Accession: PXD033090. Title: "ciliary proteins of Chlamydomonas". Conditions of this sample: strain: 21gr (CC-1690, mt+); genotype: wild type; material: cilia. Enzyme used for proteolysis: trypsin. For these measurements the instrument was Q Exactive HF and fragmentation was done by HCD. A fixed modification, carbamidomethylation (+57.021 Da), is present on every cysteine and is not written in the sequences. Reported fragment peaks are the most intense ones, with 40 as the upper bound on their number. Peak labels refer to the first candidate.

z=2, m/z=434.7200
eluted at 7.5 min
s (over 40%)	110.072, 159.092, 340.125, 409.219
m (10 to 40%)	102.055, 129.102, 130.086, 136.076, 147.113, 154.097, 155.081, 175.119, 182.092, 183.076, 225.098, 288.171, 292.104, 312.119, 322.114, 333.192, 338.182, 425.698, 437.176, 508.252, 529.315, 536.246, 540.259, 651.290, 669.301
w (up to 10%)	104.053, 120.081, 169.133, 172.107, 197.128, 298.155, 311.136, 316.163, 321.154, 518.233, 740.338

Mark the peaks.
147.113 → y1
333.192 → y2
529.315 → y4
225.098 → b2
340.125 → b3
437.176 → b4
536.246 → b5
129.102 → y1-H2O
130.086 → y1-NH3
316.163 → y2-NH3
322.114 → b3-H2O
518.233 → b5-H2O
508.252 → a5
169.133 → internal PV-CO
197.128 → internal PV
110.072 → Imm-H
159.092 → Imm-W

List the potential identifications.
1. HSDPVWK (prob. 99%)

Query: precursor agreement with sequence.
The expected m/z is 434.7192, making the error +1.8 ppm.

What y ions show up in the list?
y1, y2 and y4.